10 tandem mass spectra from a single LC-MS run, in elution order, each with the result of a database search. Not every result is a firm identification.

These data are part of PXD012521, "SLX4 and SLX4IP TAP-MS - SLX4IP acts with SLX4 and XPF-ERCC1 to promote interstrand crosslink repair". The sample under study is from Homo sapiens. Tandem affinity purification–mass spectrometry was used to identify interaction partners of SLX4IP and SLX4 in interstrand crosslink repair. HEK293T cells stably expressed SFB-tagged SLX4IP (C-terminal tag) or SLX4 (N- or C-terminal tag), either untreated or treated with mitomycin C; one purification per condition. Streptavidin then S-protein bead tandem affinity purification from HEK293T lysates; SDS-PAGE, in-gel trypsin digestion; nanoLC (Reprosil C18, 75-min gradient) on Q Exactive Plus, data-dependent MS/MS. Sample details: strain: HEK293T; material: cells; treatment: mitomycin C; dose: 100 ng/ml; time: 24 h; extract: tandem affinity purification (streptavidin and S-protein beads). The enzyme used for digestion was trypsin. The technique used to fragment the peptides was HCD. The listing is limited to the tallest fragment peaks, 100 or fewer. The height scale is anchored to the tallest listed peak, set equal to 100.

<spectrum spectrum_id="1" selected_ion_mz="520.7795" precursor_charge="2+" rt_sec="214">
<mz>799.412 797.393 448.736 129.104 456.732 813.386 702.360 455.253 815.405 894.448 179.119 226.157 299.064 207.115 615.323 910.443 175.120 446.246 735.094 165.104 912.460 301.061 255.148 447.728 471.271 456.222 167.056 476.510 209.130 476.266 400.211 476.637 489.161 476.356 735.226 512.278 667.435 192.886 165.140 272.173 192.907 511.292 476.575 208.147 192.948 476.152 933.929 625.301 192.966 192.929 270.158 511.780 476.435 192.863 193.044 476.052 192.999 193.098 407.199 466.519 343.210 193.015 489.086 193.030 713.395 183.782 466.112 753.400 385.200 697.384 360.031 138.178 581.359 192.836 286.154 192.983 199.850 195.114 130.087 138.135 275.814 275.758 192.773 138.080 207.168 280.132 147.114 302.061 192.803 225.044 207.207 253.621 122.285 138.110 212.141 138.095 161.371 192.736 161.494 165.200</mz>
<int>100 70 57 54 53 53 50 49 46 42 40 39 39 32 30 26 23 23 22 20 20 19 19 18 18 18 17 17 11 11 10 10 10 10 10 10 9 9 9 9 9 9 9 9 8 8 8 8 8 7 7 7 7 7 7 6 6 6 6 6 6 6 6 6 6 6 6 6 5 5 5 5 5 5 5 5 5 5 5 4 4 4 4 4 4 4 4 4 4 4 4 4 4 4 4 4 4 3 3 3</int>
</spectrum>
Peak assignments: 175.120 is y1; 272.173 is y2; 343.210 is y3; 471.271 is y4; 615.323 is y6; 702.360 is y7; 815.405 is y8; 912.460 is y9; 456.732 is y9++; 226.157 is b2; 385.200 is b8++; 255.148 is y2-NH3; 797.393 is y8-H2O; 894.448 is y9-H2O; 447.728 is y9-H2O++; 208.147 is b2-H2O; 209.130 is b2-NH3; 511.780 is prec-H2O++
Top candidate: KPP[+15.9949]SGSQAPR, 0.55; or KP[+15.9949]PSGSQAPR, 0.20
The doubt is over which residue is modified.

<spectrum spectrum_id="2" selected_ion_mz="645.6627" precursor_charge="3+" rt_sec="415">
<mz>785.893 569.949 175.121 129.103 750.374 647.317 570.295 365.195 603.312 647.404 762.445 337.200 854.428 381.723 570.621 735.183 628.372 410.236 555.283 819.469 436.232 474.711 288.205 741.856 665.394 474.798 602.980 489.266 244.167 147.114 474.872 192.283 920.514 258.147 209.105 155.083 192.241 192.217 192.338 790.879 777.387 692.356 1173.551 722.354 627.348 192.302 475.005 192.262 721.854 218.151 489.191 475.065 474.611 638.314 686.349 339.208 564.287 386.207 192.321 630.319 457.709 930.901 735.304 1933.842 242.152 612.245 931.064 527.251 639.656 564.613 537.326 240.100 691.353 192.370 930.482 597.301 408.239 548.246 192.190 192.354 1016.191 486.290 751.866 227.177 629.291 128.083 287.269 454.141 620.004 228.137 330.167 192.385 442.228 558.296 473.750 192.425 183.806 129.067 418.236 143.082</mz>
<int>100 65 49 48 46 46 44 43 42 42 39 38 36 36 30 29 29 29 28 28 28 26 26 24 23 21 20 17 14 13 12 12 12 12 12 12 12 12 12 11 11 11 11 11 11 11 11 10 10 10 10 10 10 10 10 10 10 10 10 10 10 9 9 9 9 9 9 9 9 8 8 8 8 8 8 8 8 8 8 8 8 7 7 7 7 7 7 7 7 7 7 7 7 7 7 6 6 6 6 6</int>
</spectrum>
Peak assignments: 147.114 is y1; 244.167 is y2; 537.326 is y4; 665.394 is y6; 762.445 is y7; 381.723 is y7++; 819.469 is y8; 410.236 is y8++; 920.514 is y9; 686.349 is y13++; 750.374 is y14++; 785.893 is y15++; 854.428 is y16++; 569.949 is y16+++; 129.067 is b2; 228.137 is b3; 365.195 is b4; 436.232 is b5; 564.287 is b6; 692.356 is b7; 457.709 is b9++; 1173.551 is b12; 129.103 is y1-H2O; 741.856 is y14-NH3++; 777.387 is y15-NH3++; 337.200 is a4; 408.239 is a5; 639.656 is prec-H2O+++
Top candidate: AGVHAQQEATTGPGAHRPK, carrying a sodium ion in place of a proton (+21.982 Da) at an undetermined site, 0.90

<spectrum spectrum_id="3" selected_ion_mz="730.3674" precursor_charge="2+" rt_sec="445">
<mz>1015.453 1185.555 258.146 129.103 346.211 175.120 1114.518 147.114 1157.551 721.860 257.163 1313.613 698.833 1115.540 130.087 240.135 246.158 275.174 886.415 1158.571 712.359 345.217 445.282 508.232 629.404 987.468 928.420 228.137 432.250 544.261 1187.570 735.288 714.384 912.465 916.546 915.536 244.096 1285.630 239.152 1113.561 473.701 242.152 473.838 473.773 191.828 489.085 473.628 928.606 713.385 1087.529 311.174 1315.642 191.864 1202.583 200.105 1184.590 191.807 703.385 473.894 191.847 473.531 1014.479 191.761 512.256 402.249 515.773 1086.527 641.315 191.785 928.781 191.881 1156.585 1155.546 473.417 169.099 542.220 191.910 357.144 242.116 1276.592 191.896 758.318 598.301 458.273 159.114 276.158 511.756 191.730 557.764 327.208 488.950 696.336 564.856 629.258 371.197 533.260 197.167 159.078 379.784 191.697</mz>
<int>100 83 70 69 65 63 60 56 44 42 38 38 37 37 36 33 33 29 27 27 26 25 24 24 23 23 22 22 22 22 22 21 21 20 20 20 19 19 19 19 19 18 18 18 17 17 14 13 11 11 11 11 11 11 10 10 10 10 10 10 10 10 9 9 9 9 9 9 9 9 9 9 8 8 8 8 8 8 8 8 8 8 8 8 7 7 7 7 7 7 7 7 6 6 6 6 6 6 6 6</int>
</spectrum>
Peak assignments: 147.114 is y1; 275.174 is y2; 346.211 is y3; 445.282 is y4; 515.773 is y9++; 1202.583 is y11; 159.078 is b2; 258.146 is b3; 886.415 is b9; 1015.453 is b10; 508.232 is b10++; 1114.518 is b11; 557.764 is b11++; 1185.555 is b12; 1313.613 is b13; 129.103 is y1-H2O; 130.087 is y1-NH3; 257.163 is y2-H2O; 1184.590 is y11-H2O; 240.135 is b3-H2O; 1086.527 is a11; 1285.630 is a13; 721.860 is prec-NH3++; 1087.529 is a11 13C
Top candidate: ASVGN[+0.9840]REGNEVAQK, 0.85; or ASVGNREGN[+0.9840]EVAQK, 0.15
The doubt is over which residue is modified.
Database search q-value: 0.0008

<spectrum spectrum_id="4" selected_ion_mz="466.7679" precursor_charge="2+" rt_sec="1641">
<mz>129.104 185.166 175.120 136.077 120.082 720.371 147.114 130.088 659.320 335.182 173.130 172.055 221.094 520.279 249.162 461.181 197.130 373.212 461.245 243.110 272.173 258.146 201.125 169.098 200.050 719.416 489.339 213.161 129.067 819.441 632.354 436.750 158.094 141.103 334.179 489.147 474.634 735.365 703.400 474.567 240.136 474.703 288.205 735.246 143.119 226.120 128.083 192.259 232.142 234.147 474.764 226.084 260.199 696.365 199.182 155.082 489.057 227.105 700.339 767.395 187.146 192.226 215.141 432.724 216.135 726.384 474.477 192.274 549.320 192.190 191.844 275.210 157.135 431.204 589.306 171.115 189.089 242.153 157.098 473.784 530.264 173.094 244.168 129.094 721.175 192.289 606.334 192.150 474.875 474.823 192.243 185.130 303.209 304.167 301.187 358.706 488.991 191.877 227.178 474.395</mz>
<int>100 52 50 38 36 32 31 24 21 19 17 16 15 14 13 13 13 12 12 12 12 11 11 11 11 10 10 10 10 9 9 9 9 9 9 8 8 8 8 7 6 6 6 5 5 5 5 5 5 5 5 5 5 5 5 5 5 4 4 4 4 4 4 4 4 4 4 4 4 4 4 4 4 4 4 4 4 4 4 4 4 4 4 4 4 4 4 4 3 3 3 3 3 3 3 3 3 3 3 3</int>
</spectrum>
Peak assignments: 147.114 is y1; 260.199 is y2; 606.334 is y4; 720.371 is y5; 819.441 is y6; 213.161 is b2; 129.104 is y1-H2O; 130.088 is y1-NH3; 461.245 is y3-NH3; 589.306 is y4-NH3; 185.166 is a2
Top candidate: LVNQW[+31.9898]IK, 0.90
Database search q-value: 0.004

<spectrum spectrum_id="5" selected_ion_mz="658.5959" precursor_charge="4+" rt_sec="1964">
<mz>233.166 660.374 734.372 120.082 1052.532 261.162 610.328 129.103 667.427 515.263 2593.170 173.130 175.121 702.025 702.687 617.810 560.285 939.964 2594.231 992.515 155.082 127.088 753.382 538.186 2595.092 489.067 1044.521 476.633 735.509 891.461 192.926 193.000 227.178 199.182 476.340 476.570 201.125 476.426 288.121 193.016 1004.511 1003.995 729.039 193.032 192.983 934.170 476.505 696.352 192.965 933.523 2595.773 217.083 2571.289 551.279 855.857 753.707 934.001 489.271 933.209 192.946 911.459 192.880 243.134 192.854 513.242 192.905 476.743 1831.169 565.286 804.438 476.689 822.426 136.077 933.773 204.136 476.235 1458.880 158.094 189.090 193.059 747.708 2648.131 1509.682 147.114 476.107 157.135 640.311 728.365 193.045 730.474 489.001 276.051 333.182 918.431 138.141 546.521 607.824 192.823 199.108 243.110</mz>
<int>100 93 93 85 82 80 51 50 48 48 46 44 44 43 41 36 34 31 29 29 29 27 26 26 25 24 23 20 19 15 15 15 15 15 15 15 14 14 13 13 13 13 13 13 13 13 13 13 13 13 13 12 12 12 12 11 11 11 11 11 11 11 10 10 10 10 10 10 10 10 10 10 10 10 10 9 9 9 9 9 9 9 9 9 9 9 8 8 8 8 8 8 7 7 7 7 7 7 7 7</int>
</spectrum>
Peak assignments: 175.121 is y1; 660.374 is y6; 804.438 is y8; 891.461 is y9; 992.515 is y10; 565.286 is y11++; 911.459 is y18++; 939.964 is y19++; 1003.995 is y20++; 1052.532 is y21++; 702.025 is y21+++; 734.372 is y22+++; 753.382 is y23+++; 261.162 is b2; 753.707 is b23+++; 158.094 is y1-NH3; 233.166 is a2; 243.110 is internal QGG; 120.082 is imm. F
Top candidate: FLLGPPQGGSPR[+14.0157]GSHHTSGSSLSTPR, 0.80

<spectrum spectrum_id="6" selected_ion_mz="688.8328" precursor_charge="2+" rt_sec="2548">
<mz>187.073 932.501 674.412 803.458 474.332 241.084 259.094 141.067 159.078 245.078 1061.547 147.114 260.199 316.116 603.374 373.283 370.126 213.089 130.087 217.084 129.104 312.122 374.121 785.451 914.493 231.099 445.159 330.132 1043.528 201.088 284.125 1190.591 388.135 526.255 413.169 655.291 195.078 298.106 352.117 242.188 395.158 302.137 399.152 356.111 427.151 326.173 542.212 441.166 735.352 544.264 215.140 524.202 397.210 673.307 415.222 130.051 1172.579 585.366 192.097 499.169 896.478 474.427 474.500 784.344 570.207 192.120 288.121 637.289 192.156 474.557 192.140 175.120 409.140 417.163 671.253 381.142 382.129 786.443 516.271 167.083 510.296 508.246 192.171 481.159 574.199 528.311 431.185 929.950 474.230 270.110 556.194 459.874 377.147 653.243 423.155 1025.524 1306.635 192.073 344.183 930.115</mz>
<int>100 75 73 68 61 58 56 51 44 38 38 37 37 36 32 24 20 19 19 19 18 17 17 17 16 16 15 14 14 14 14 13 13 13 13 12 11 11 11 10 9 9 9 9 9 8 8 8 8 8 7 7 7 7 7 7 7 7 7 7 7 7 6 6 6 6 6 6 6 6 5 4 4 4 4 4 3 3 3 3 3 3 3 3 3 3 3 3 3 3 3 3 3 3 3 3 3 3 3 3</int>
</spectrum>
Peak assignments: 147.114 is y1; 260.199 is y2; 373.283 is y3; 474.332 is y4; 603.374 is y5; 674.412 is y6; 803.458 is y7; 932.501 is y8; 1061.547 is y9; 1190.591 is y10; 187.073 is b2; 316.116 is b3; 445.159 is b4; 574.199 is b5; 129.104 is y1-H2O; 130.087 is y1-NH3; 242.188 is y2-H2O; 585.366 is y5-H2O; 785.451 is y7-H2O; 914.493 is y8-H2O; 1043.528 is y9-H2O; 1172.579 is y10-H2O; 298.106 is b3-H2O; 427.151 is b4-H2O; 556.194 is b5-H2O; 159.078 is a2; 288.121 is a3; 417.163 is a4; 201.088 is internal EA; 213.089 is internal ET-H2O; 215.140 is internal TL; 217.084 is internal DE-CO; 231.099 is internal ET; 241.084 is internal EE-H2O; 245.078 is internal DE; 259.094 is internal EE; 284.125 is internal AET-H2O; 302.137 is internal AET; 312.122 is internal EEA-H2O; 326.173 is internal ETL-H2O; 330.132 is internal EEA; 344.183 is internal ETL; 356.111 is internal DEE-H2O; 370.126 is internal EEE-H2O; 374.121 is internal DEE; 388.135 is internal EEE; 415.222 is internal AETL
Top candidate: ADEEEEAETLLK, 0.99
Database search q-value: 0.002 | Termini: one end was not made by the enzyme

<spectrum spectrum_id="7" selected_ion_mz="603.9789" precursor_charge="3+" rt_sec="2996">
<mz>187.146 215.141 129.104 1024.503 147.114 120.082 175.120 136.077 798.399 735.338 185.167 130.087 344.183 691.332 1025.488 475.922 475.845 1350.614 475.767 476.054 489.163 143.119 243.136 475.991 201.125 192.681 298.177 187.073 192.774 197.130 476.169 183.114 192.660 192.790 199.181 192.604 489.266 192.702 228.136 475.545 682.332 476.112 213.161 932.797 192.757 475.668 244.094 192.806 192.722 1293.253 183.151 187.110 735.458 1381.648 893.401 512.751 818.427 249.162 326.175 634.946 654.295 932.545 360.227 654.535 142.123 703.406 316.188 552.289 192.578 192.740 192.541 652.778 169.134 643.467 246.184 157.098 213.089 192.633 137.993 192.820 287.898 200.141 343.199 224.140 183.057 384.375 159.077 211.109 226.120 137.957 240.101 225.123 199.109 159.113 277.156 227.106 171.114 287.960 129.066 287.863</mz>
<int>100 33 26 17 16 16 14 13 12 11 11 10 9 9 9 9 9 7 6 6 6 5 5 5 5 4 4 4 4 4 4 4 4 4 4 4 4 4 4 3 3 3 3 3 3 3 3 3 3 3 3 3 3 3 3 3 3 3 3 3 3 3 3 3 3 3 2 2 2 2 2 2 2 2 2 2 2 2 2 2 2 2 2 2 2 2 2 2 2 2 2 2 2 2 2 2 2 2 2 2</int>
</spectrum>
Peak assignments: 147.114 is y1; 246.184 is y2; 360.227 is y3; 489.266 is y4; 703.406 is y6; 1024.503 is y9; 512.751 is y9++; 1381.648 is y12; 691.332 is y12++; 798.399 is y14++; 215.141 is b2; 316.188 is b3; 129.104 is y1-H2O; 130.087 is y1-NH3; 343.199 is y3-NH3; 682.332 is y12-H2O++; 197.130 is b2-H2O; 298.177 is b3-H2O; 187.146 is a2; 326.175 is internal VEP; 344.183 is internal TLE
Top candidate: TITLEVEPSDTIENVK, carrying a sodium ion in place of a proton (+21.982 Da) at an undetermined site, 0.90

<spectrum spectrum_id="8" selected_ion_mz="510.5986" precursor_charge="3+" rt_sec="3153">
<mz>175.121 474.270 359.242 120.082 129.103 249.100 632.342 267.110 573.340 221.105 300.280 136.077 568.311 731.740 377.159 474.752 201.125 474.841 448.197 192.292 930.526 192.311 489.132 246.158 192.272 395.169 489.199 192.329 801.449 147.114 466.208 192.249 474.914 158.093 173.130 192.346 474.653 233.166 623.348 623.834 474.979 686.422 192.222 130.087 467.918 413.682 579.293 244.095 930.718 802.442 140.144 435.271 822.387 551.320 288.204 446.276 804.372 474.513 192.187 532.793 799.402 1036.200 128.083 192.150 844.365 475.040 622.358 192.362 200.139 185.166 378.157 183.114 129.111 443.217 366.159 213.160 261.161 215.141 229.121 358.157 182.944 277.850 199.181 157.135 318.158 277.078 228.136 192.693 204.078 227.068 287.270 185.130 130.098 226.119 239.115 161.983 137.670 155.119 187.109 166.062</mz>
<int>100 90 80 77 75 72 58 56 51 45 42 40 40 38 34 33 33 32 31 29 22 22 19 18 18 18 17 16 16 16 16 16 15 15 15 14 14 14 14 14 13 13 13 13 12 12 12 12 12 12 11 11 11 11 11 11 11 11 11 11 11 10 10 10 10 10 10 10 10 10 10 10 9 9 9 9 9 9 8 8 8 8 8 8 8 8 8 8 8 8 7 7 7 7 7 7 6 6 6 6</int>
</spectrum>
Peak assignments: 175.121 is y1; 246.158 is y2; 359.242 is y3; 474.270 is y4; 573.340 is y5; 686.422 is y6; 532.793 is y9++; 568.311 is y10++; 632.342 is y11++; 267.110 is b2; 395.169 is b3; 466.208 is b4; 579.293 is b5; 844.365 is b7; 158.093 is y1-NH3; 623.834 is y11-NH3++; 249.100 is b2-H2O; 377.159 is b3-H2O; 448.197 is b4-H2O; 413.682 is b7-H2O++; 239.115 is a2
Top candidate: EHQALQDLVDLAR and a sodium ion in place of a proton (+21.982 Da), position not fixed by the fragments, 0.90

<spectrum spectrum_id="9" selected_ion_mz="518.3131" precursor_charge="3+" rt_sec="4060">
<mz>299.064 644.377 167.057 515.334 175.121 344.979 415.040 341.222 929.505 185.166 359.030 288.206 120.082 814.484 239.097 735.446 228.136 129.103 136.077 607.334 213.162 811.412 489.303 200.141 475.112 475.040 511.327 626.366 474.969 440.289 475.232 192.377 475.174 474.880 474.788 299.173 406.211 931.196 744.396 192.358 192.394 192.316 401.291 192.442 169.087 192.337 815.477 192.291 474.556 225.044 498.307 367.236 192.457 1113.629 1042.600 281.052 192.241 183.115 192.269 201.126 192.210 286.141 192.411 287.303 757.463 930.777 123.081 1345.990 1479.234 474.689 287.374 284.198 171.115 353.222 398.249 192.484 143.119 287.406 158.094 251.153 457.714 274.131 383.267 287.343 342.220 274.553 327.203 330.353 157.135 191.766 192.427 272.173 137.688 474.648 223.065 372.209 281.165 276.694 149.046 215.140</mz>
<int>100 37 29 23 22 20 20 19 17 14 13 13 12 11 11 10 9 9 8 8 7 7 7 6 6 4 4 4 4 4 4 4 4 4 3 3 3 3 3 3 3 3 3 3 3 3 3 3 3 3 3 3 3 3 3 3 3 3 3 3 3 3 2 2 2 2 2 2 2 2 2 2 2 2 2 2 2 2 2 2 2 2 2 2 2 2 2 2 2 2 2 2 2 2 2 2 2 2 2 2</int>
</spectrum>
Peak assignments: 175.121 is y1; 288.206 is y2; 401.291 is y3; 515.334 is y4; 644.377 is y5; 757.463 is y6; 814.484 is y7; 929.505 is y8; 1042.600 is y9; 1113.629 is y10; 213.162 is b2; 341.222 is b3; 440.289 is b4; 511.327 is b5; 158.094 is y1-NH3; 498.307 is y4-NH3; 626.366 is y5-H2O; 185.166 is a2; 284.198 is internal VAL; 286.141 is internal LN[+0.9840]G; 299.173 is internal QVA; 327.203 is internal VQV
Top candidate: IVQVALN[+0.9840]GLENILR, 0.99
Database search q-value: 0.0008

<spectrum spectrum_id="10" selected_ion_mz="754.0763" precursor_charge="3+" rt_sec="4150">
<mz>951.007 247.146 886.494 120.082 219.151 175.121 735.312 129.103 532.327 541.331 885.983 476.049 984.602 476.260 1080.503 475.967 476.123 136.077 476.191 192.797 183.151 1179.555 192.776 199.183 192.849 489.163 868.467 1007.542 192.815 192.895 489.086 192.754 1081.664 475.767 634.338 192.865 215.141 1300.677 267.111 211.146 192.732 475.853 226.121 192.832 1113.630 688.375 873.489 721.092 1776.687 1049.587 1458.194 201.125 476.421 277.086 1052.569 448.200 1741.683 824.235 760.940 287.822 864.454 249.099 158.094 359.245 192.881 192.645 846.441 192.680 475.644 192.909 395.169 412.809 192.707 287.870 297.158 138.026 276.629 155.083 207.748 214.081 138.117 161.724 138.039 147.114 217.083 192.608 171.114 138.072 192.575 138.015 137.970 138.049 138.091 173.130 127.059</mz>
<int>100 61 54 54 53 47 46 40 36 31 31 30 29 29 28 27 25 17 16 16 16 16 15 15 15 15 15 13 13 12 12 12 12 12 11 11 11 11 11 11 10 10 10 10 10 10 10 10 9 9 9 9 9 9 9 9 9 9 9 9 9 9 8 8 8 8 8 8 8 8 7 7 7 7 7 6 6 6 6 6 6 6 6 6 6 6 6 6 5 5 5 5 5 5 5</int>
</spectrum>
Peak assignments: 175.121 is y1; 532.327 is y4; 984.602 is y9; 1081.664 is y10; 541.331 is y10++; 951.007 is y17++; 634.338 is y17+++; 1007.542 is y18++; 247.146 is b2; 1080.503 is b9; 1179.555 is b10; 158.094 is y1-NH3; 219.151 is a2; 120.082 is imm. F
Top candidate: FVIPLDEDEVPPGVAKPLFR, carrying a sodium ion in place of a proton (+21.982 Da) at an undetermined site, 0.40